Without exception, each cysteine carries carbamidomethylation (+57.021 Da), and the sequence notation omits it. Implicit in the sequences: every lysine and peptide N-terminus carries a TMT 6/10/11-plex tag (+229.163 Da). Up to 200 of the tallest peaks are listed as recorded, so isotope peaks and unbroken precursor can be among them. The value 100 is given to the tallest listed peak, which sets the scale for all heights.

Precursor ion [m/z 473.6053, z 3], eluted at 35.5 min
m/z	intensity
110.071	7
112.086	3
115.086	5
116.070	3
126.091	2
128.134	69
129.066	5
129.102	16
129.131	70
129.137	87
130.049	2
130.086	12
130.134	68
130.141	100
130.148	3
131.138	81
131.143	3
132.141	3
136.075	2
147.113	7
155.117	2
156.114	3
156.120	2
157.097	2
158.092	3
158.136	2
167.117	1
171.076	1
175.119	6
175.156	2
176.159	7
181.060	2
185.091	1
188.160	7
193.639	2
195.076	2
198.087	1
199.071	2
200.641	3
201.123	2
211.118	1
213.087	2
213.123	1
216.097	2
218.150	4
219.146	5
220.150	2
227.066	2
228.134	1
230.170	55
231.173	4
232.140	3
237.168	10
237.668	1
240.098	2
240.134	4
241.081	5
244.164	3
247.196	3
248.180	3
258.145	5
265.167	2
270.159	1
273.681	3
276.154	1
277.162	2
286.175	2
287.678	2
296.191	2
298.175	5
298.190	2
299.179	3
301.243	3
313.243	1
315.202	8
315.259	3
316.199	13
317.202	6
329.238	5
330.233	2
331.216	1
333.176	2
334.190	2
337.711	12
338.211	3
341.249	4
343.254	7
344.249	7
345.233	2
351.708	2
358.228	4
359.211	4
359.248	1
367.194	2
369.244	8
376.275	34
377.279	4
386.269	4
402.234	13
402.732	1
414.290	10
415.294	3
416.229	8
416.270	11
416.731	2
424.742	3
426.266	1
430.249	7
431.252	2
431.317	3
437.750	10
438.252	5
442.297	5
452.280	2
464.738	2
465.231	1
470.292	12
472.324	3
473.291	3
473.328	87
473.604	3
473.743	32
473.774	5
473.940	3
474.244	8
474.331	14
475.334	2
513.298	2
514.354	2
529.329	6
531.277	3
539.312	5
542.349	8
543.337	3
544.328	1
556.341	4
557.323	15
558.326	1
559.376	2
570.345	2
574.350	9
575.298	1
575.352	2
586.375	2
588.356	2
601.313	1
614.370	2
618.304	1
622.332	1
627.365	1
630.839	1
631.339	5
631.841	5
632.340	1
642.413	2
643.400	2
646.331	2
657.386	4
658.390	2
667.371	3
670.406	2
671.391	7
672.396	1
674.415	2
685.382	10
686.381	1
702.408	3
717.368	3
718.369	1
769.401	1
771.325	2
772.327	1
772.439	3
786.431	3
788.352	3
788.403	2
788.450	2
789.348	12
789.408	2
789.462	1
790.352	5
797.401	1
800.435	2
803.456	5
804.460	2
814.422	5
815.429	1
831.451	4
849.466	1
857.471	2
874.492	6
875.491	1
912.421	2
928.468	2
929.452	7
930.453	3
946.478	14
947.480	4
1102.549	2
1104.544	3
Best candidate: RTSQEDPK
Est. probability: 99%
Not ruled out: none
Modifications: only the fixed ones | Molecular formula: C54[13C]8H105N15[15N]2O20 | Monoisotopic mass: 1417.7931 Da | Precursor error: +0.7 ppm | Matched intensity: 53% | Bond coverage: 7 of 7 | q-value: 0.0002 | From protein: Condensin complex subunit 1 (NCAPD2, Q15021) | Position in protein: 905-912 | Precursor neutral mass: 1417.794 Da | Order taken from the database: none
Assigned peaks:
- reporter, 130.141
- reporter, 129.137
- reporter, 131.138
- reporter, 129.131
- reporter, 128.134
- reporter, 130.134
- cleaved tag, 230.170
- y1, 376.275
- b3-NH3, 557.323
- b6, 946.478
- b2-NH3, 470.292
- y2 2+, 237.168
- b4-NH3, 685.382
- b3, 574.350
- b5 2+, 416.229
- b6-NH3, 929.452
- b5-NH3, 814.422
- a5, 803.456
- cleaved tag iso1, 231.173
- b5, 831.451
- b6 iso1, 947.480
- y1 iso1, 377.279
- b3-H2O, 556.341
- b1, 386.269
- reporter, 131.143
- prec 3+, 473.604
- b4, 702.408
- b2 2+, 244.164
- imm(R-NH3), 112.086
- reporter iso1, 132.141
- prec 3+ iso1, 473.940
- b6-NH3 iso1, 930.453
- reporter, 130.148
- y3-H2O, 570.345
- b6-H2O 2+, 464.738
- b6-H2O, 928.468
- y3, 588.356
- b5 2+ iso1, 416.731
- b1 2+, 193.639
- b3 iso1, 575.352
- a5 iso1, 804.460
- b3 2+, 287.678
- a4, 674.415
- b4 2+, 351.708
- b5-NH3 iso1, 815.429
- y1-NH3, 359.248
- y2 2+ iso1, 237.668
- b3-NH3 iso1, 558.326
- b4-NH3 iso1, 686.381
- b6-NH3 2+, 465.231

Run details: Sample: Homo sapiens. Cleavage enzyme: trypsin. For these measurements the instrument was Q Exactive.